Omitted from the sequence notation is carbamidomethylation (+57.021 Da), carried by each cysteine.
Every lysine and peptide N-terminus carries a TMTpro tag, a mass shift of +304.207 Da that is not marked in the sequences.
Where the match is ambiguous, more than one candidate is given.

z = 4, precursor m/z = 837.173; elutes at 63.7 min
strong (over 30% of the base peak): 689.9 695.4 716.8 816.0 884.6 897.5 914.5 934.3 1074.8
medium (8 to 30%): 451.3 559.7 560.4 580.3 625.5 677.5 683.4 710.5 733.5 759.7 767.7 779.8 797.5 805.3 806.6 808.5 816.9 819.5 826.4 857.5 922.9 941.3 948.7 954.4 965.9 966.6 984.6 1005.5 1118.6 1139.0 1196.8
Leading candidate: LQQDSEIMESSYKEDQMDEK
Confidence: 0.99
Other possibilities: -
Modified residues: only the fixed ones
Calculated monoisotopic mass: 3344.6574 Da
Bonds covered: 15 of 19
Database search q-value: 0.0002
Organism: Homo sapiens
Measured neutral mass: 3344.663 Da
Assigned peaks: y1 +K = 451.3, y2 +E = 580.3, y3 +D = 695.4, y4 +M = 826.4, y5 +Q = 954.4, y8(2+) +KED = 816.0, y9(2+) +Y = 897.5, y10(2+) +S = 941.3, y11(2+) +S = 984.6, y18(3+) = 934.3, b6 = 1005.5, b7 +I = 1118.6, b8(2+) +M = 625.5, b9(2+) +E = 689.9, b10(2+) +S = 733.5, b13(2+) +SYK = 1074.8, b14(2+) +E = 1139.0, b15(2+) +D = 1196.8

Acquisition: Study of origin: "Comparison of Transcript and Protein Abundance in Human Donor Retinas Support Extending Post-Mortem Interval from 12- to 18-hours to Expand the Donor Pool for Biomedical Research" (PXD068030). organism=Homo sapiens. Sample details: material: retina (macular punch inferior to fovea); mixed in multiplex: post-mortem interval 12 h and 18 h, 7 donors; fraction: high pH fraction 21% acetonitrile. Peptides were produced with trypsin as the protease. Measured on Orbitrap Eclipse (CID). MS2 resolution: low (0.5 m/z tolerance).